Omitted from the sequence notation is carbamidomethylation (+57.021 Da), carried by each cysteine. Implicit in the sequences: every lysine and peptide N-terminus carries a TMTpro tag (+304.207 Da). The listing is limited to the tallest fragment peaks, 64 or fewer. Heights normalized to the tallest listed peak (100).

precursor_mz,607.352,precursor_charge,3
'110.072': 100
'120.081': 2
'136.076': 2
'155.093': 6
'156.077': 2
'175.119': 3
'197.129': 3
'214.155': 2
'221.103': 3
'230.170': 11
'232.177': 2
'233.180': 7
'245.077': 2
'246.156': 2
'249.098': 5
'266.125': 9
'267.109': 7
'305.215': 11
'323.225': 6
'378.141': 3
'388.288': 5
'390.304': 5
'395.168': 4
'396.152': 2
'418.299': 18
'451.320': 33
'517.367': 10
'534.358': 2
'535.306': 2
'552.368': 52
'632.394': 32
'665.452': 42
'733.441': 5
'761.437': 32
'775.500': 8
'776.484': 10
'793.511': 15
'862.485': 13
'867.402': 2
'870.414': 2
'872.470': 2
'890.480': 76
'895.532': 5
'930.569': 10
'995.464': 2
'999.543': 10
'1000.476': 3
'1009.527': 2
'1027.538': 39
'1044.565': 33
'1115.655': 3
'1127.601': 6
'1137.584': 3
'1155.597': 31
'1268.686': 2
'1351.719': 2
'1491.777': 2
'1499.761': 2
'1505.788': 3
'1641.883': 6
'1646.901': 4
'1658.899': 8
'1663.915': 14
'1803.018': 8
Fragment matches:
imm. H	110.072
int(DE)	245.077
int(EH-H2O)	249.098
int(HQ)	266.125
int(EH)	267.109
whole tag	305.215
int(EEH-H2O)	378.141
a1	390.304
int(EHQ)	395.168
int(EEH)	396.152
b1	418.299
y1	451.320
b2	517.367
y2-H2O	534.358
y2	552.368
b3	632.394
y3	665.452
a4	733.441
b4	761.437
y4-H2O	775.500
y4-NH3	776.484
y4	793.511
a5	862.485
b5-H2O	872.470
b5	890.480
y5	930.569
a6	999.543
b6-H2O	1009.527
b6	1027.538
a7	1127.601
b7-H2O	1137.584
b7	1155.597
b8	1268.686
b9-H2O	1351.719
Putative IDs:
#1 LVDEEHQLTK - 0.99
Molecular formula: C68[13C]14H136N16[15N]4O25
Calculated monoisotopic mass: 1819.0337 Da
Bonds covered: 9 of 9
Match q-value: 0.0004
Source protein: ATP-binding cassette sub-family F member 2 (ABCF2, A0A9F2REK7)
Location: 484-493
Taxon: Python bivittatus

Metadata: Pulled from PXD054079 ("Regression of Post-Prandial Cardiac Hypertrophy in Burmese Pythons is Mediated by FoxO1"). The biological material was derived from Python bivittatus. Experimental condition: material: heart ventricle tissue; mixed: pooled feeding timepoints (TMT multiplex). The peptides result from digestion with trypsin. Note that the instrument was Q Exactive HF-X. Multiply charged fragments may be listed at their singly charged m/z, since the data were charge-deconvoluted.